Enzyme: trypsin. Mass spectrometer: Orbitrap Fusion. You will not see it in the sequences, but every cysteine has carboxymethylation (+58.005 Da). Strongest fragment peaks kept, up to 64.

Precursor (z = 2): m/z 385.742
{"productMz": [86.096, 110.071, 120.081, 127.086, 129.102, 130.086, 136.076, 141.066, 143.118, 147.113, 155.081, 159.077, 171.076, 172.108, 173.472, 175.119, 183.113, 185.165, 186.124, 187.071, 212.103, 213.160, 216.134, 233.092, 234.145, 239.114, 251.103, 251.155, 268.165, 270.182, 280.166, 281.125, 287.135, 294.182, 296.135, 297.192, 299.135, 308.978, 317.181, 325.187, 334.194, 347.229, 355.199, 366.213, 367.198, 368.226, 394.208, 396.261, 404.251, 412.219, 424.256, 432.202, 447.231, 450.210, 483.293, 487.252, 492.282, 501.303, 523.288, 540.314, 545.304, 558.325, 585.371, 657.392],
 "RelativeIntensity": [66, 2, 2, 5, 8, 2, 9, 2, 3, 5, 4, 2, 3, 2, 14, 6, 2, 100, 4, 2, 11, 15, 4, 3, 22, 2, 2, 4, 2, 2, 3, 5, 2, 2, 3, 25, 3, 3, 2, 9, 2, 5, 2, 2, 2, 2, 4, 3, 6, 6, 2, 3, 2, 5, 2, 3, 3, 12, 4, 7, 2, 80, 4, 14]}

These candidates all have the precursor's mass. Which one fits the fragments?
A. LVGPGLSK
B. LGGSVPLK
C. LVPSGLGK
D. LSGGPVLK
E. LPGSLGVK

Choose A, LVGPGLSK. Count the b and y ions that match: 11 for A, 2 for B, 4 for C, 3 for D and 4 for E.

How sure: confident
Explained peaks: 86.096 = immonium L/I, 127.086 = internal GP-CO, 129.102 = y1-H2O, 130.086 = y1-NH3, 147.113 = y1, 155.081 = internal GP, 185.165 = a2, 212.103 = internal GPG, 213.160 = b2, 216.134 = y2-H2O, 234.145 = y2, 251.155 = y5++, 268.165 = internal PGL, 270.182 = b3, 325.187 = internal GPGL, 347.229 = y3, 355.199 = internal PGLS, 396.261 = a5, 404.251 = y4, 424.256 = b5, 483.293 = y5-H2O, 501.303 = y5, 540.314 = y6-H2O, 558.325 = y6, 657.392 = y7